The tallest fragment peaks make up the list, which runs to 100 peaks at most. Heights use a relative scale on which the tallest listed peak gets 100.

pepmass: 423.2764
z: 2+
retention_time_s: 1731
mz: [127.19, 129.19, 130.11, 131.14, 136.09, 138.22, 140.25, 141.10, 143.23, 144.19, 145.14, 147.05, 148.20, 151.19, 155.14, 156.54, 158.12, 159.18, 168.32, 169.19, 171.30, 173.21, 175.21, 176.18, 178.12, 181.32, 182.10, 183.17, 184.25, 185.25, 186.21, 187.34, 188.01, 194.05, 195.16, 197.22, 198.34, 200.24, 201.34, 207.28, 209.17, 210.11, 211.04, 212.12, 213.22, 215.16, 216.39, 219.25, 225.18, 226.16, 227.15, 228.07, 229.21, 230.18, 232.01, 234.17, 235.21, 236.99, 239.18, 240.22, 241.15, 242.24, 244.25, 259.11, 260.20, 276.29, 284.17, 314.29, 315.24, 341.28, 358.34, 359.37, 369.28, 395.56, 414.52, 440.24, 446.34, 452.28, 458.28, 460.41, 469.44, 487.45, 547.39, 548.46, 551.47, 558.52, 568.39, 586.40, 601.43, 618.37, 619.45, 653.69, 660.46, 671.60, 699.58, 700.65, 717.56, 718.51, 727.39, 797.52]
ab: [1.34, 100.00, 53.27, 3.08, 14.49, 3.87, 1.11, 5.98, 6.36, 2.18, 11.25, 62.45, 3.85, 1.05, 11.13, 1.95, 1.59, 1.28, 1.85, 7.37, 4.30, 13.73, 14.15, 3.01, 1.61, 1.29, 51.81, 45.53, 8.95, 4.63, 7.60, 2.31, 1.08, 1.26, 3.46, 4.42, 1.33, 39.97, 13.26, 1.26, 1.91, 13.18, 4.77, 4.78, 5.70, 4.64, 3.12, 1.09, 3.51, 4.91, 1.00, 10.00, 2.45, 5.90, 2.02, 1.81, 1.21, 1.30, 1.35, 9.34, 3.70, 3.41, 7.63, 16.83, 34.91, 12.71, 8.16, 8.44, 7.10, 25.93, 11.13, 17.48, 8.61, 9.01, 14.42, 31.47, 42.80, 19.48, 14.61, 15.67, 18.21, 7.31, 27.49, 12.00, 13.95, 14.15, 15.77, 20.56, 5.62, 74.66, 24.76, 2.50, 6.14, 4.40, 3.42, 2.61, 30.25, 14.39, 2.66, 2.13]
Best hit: KGSLTVLK
Conf.: tentative
Lower-ranked matches: KGSITVIK - tentative
Leucine and isoleucine cannot be told apart here.
Explained peaks (best match): y1-H2O at 129.19; y1 at 147.05; y2 at 260.20; y7 at 717.56; y3-H2O at 341.28; b6 at 586.40; y3 at 359.37; b6-H2O at 568.39; y4 at 460.41; parent-H2O²⁺ at 414.52; y7 M+1 at 718.51; a4 at 358.34; b4-NH3 at 369.28; b2 at 186.21; b2-NH3 at 169.19; b5 at 487.45; y6 at 660.46

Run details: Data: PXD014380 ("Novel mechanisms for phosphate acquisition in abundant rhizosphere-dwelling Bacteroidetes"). Organism(s): Flavobacterium sp. 316. Experimental condition: strain: DSM2064 (UW101); treatment: phosphate replete; dose: 1.4 mM KH2PO4; medium: Minimal A medium with glucose. Protein digestion was performed with trypsin. Tandem mass spectra were obtained on Orbitrap Fusion ETD. Fragment masses are of low resolution, good to about 0.5 m/z.